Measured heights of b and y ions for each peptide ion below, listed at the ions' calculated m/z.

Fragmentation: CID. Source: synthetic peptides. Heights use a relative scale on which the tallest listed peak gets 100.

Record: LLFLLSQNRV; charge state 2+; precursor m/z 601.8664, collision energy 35
227.175 9 <b2> / 274.187 3 <y2> / 374.244 25 <b3> / 388.230 15 <y3>
487.328 52 <b4> / 488.782 36 <y8^2> / 516.289 17 <y4> / 543.327 100 <b9^2>
545.324 2 <y9^2> / 687.444 8 <b6> / 716.405 36 <y6> / 815.503 7 <b7>
829.489 16 <y7> / 929.545 2 <b8> / 976.557 19 <y8>

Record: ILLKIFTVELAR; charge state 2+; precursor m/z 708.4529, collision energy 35
227.175 9 <b2> / 340.259 9 <b3> / 359.240 5 <y3> / 468.354 13 <b4>
474.779 2 <y8^2> / 488.283 9 <y4> / 538.827 23 <y9^2> / 581.438 29 <b5>
585.878 3 <b10^2> / 587.351 9 <y5> / 595.369 34 <y10^2> / 651.911 9 <y11^2>
688.399 25 <y6> / 728.507 7 <b6> / 829.555 3 <b7> / 835.467 100 <y7>
928.623 4 <b8> / 948.551 80 <y8> / 1057.666 3 <b9> / 1076.646 18 <y9>
1170.750 2 <b10> / 1189.730 8 <y10> / 1241.787 2 <b11>

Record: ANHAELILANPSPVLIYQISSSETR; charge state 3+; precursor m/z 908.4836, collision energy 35
276.167 7 <y2> / 405.209 14 <y3> / 431.743 1 <b8^2> / 492.241 28 <y4>
523.226 2 <b5> / 524.283 4 <b10^2> / 535.759 3 <y9^2> / 572.809 2 <b11^2>
579.273 65 <y5> / 592.301 1 <y10^2> / 616.325 6 <b12^2> / 636.310 4 <b6>
648.843 3 <y11^2> / 664.852 2 <b13^2> / 666.305 76 <y6> / 714.386 19 <b14^2>
746.904 31 <y13^2> / 749.394 25 <b7> / 770.928 36 <b15^2> / 779.389 36 <y7>
790.420 1 <y14^2> / 827.470 48 <b16^2> / 838.946 41 <y15^2> / 862.478 16 <b8>
895.968 41 <y16^2> / 931.486 7 <y17^2> / 933.515 27 <b9> / 973.031 42 <b18^2>
988.028 19 <y18^2> / 1029.573 76 <b19^2> / 1044.570 3 <y19^2> / 1047.558 34 <b10>
1070.511 56 <y9> / 1073.089 100 <b20^2> / 1101.112 4 <y20^2> / 1116.605 31 <b21^2>
1160.121 24 <b22^2> / 1165.634 4 <y21^2> / 1183.595 22 <y10> / 1224.642 24 <b23^2>
1231.643 17 <b12> / 1275.166 16 <b24^2> / 1296.679 13 <y11> / 1395.748 2 <y12>
1427.764 2 <b14> / 1492.801 16 <y13> / 1540.848 1 <b15> / 1579.833 1 <y14>
1653.932 2 <b16> / 1676.885 2 <y15>

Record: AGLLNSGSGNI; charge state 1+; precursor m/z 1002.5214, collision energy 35
355.234 4 <b4> / 447.220 4 <y5> / 469.277 6 <b5> / 534.252 20 <y6>
556.309 9 <b6> / 613.330 18 <b7> / 648.295 40 <y7> / 700.362 10 <b8>
757.384 8 <b9> / 761.379 23 <y8> / 871.427 100 <b10> / 874.463 21 <y9>
931.484 14 <y10>

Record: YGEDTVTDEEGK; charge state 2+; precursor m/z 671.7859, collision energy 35
204.134 10 <y2> / 221.092 16 <b2> / 333.177 11 <y3> / 350.135 22 <b3>
389.185 1 <y7^2> / 439.709 2 <y8^2> / 462.219 34 <y4> / 465.162 67 <b4>
497.222 3 <y9^2> / 561.743 6 <y10^2> / 566.209 23 <b5> / 577.246 50 <y5>
590.254 7 <y11^2> / 665.278 3 <b6> / 678.294 100 <y6> / 766.325 9 <b7>
777.362 99 <y7> / 878.410 97 <y8> / 881.352 19 <b8> / 993.437 94 <y9>
1010.395 9 <b9> / 1122.480 34 <y10> / 1139.438 17 <b10> / 1179.501 30 <y11>
1196.459 3 <b11>

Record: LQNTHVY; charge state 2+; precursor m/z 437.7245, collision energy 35
182.081 12 <y1> / 242.150 39 <b2> / 281.150 9 <y2> / 297.653 5 <b5^2>
347.188 14 <b6^2> / 356.193 5 <b3> / 381.182 17 <y6^2> / 418.208 7 <y3>
457.241 1 <b4> / 519.256 8 <y4> / 594.299 15 <b5> / 633.299 100 <y5>
693.368 19 <b6> / 761.358 9 <y6>

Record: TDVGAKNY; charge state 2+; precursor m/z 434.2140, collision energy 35
182.081 12 <y1> / 217.082 50 <b2> / 296.124 5 <y2> / 316.150 32 <b3>
326.177 12 <y6^2> / 343.677 2 <b7^2> / 373.172 6 <b4> / 424.219 14 <y3>
444.209 7 <b5> / 495.256 11 <y4> / 552.278 100 <y5> / 572.304 5 <b6>
651.346 84 <y6> / 686.347 17 <b7> / 766.373 3 <y7>

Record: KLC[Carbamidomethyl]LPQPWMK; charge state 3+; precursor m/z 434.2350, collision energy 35
147.113 2 <y1> / 242.186 1 <b2> / 281.146 17 <y4^2> / 306.681 7 <b5^2>
370.710 99 <b6^2> / 393.702 16 <y6^2> / 402.217 9 <b3> / 419.236 4 <b7^2>
450.244 5 <y7^2> / 464.233 2 <y3> / 512.276 2 <b8^2> / 515.301 37 <b4>
530.259 2 <y8^2> / 561.285 100 <y4> / 577.796 6 <b9^2> / 586.801 1 <y9^2>
612.354 6 <b5> / 689.344 3 <y5> / 740.412 6 <b6> / 786.397 2 <y6>

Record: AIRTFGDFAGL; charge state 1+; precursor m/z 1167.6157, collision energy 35
646.367 2 <b6> / 726.346 3 <y7> / 761.394 100 <b7> / 908.462 3 <b8>
979.500 2 <b9> / 983.495 2 <y9> / 1036.521 7 <b10>

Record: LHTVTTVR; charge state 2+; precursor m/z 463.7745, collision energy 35
175.119 1 <y1> / 251.150 59 <b2> / 352.198 9 <b3> / 375.235 2 <y3>
407.233 31 <y7^2> / 451.266 2 <b4> / 476.283 8 <y4> / 575.351 17 <y5>
676.399 100 <y6>

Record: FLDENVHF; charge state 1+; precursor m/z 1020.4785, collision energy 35
303.145 12 <y2> / 376.187 1 <b3> / 402.214 6 <y3> / 505.229 1 <b4>
516.257 6 <y4> / 619.272 4 <b5> / 645.299 14 <y5> / 718.341 28 <b6>
760.326 10 <y6> / 855.400 100 <b7> / 873.410 15 <y7>

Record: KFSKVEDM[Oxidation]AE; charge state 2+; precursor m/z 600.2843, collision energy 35
219.098 10 <y2> / 276.171 10 <b2> / 295.687 3 <b5^2> / 363.203 7 <b3>
366.133 21 <y3> / 417.721 4 <b7^2> / 462.703 6 <y8^2> / 481.160 29 <y4>
491.298 49 <b4> / 526.758 100 <b9^2> / 536.237 23 <y9^2> / 590.366 36 <b5>
610.202 3 <y5> / 709.271 14 <y6> / 719.409 30 <b6> / 834.436 43 <b7>
837.366 10 <y7> / 924.398 53 <y8> / 981.471 13 <b8> / 1052.508 9 <b9>
1071.466 87 <y9>